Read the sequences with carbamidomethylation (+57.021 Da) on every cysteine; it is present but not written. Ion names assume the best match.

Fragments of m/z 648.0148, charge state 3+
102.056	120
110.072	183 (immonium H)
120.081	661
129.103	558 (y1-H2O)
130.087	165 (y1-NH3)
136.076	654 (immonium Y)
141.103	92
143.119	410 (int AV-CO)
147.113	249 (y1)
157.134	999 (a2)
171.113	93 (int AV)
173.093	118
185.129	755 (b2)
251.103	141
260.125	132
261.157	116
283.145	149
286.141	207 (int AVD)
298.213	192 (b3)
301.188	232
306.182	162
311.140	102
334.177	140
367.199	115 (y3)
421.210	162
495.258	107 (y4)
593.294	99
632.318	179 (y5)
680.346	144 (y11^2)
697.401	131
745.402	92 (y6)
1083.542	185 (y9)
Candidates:
- ALLAVDYINSHIHQGYK (99%)
Mods: none
Molecular formula: C89H136N24O25
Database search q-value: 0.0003
Protein: Alpha-2-HS-glycoprotein (AHSG, A0A5F5Q0V8)
Protein positions: 41-57
Neutral mass: 1941.023 Da
Cleavage: one end was not made by the enzyme

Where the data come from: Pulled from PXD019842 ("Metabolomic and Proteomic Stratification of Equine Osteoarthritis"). In terms of species, the sample is from Equus caballus. Conditions of this sample: material: synovial fluid; extract: ProteoMiner depleted. Cleaved with trypsin. Note that the instrument was Q Exactive.